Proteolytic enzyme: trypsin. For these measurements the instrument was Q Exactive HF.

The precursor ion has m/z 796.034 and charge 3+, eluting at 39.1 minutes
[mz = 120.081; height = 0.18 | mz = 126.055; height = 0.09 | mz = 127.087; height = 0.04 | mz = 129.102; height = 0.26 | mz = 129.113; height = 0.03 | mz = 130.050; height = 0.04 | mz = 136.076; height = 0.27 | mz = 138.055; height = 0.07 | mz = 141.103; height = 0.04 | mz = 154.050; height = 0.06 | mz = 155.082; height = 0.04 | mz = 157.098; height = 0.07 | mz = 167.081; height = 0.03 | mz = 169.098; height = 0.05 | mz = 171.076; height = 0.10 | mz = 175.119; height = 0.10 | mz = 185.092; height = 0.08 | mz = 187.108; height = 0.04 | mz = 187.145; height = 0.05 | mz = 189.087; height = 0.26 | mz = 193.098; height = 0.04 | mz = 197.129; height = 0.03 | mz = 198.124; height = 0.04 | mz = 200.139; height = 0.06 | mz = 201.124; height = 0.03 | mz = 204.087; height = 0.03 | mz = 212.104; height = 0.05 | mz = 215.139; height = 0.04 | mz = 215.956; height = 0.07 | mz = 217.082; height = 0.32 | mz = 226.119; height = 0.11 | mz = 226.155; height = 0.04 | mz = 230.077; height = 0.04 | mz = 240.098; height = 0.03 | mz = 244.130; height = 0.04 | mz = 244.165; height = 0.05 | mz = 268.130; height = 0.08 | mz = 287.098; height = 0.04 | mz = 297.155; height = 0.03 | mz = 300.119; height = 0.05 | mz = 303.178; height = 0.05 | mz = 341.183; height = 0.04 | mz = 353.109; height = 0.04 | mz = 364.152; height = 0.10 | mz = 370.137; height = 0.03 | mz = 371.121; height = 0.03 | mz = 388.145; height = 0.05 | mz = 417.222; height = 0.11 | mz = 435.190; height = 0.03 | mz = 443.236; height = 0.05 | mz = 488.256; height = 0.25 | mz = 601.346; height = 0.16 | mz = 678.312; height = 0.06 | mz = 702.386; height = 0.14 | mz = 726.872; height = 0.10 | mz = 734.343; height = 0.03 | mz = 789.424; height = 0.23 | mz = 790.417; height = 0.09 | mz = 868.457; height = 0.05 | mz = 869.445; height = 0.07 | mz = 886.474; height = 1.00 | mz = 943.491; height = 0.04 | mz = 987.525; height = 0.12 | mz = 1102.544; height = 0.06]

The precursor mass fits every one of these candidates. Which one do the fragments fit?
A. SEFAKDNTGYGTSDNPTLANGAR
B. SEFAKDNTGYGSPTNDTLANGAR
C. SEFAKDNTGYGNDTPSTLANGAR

Candidate C. Matches (b and y ions) = 10 for A, 10 for B and 14 for C.

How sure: 0.99
Peak assignments:
immonium F	120.081
immonium R	129.113
immonium Y	136.076
internal-PS-CO	157.098
internal-PS-H2O	167.081
y1	175.119
internal-PS	185.092
internal-TL-CO	187.145
a2	189.087
internal-TL-H2O	197.129
internal-AK	200.139
internal-TL	215.139
b2	217.082
internal-DN	230.077
internal-KD	244.130
internal-GND	287.098
y3	303.178
b3	364.152
internal-DNTG	388.145
y4	417.222
b4	435.190
y5	488.256
y6	601.346
b6	678.312
y7	702.386
y8	789.424
y9-H2O	868.457
y9-NH3	869.445
y9	886.474
y10	987.525
y11	1102.544